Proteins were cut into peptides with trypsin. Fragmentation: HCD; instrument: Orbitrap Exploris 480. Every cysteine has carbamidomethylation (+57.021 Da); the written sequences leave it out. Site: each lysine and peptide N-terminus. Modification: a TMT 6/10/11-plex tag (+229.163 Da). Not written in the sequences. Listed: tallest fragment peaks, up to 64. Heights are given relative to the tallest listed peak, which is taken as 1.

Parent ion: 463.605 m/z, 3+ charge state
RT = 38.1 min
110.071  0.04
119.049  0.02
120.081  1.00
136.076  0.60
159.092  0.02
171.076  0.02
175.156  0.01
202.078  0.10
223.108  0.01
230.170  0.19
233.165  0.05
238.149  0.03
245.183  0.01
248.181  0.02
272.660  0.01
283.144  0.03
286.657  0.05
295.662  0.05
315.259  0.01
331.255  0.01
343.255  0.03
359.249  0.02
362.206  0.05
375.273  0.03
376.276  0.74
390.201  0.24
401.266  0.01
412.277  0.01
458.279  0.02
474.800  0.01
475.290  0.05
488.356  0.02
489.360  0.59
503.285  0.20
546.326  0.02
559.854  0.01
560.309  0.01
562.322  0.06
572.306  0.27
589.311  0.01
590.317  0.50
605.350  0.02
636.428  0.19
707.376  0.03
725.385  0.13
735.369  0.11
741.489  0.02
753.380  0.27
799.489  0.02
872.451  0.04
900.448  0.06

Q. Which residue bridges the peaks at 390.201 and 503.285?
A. Spacing 113.084 -> leucine or isoleucine (L/I), residue mass 113.084.

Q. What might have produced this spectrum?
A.
1) CLSYFLK: almost certain, 99%

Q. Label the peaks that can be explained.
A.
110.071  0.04 none
119.049  0.02 none
120.081  1.00 Imm-F
136.076  0.60 Imm-Y
159.092  0.02 none
171.076  0.02 none
175.156  0.01 none
202.078  0.10 none
223.108  0.01 none
230.170  0.19 cleaved tag
233.165  0.05 none
238.149  0.03 none
245.183  0.01 y2(2+)
248.181  0.02 none
272.660  0.01 none
283.144  0.03 none
286.657  0.05 none
295.662  0.05 none
315.259  0.01 none
331.255  0.01 none
343.255  0.03 none
359.249  0.02 y1-NH3
362.206  0.05 a1
375.273  0.03 none
376.276  0.74 y1
390.201  0.24 b1
401.266  0.01 none
412.277  0.01 none
458.279  0.02 none
474.800  0.01 none
475.290  0.05 a2
488.356  0.02 none
489.360  0.59 y2
503.285  0.20 b2
546.326  0.02 none
559.854  0.01 none
560.309  0.01 none
562.322  0.06 a3
572.306  0.27 b3-H2O
589.311  0.01 none
590.317  0.50 b3
605.350  0.02 none
636.428  0.19 y3
707.376  0.03 none
725.385  0.13 a4
735.369  0.11 b4-H2O
741.489  0.02 none
753.380  0.27 b4
799.489  0.02 y4
872.451  0.04 a5
900.448  0.06 b5

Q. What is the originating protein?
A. Threonine synthase (EG352_11445, A0AAD0YW29, Chryseobacterium indologenes), residues 117 to 123 (not unique: other genes encoding it, 3).

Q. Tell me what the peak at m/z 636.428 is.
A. m/z 636.428 corresponds to y3, i.e. the last 3 residues (FLK), charge 1+.

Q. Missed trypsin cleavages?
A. No missed sites.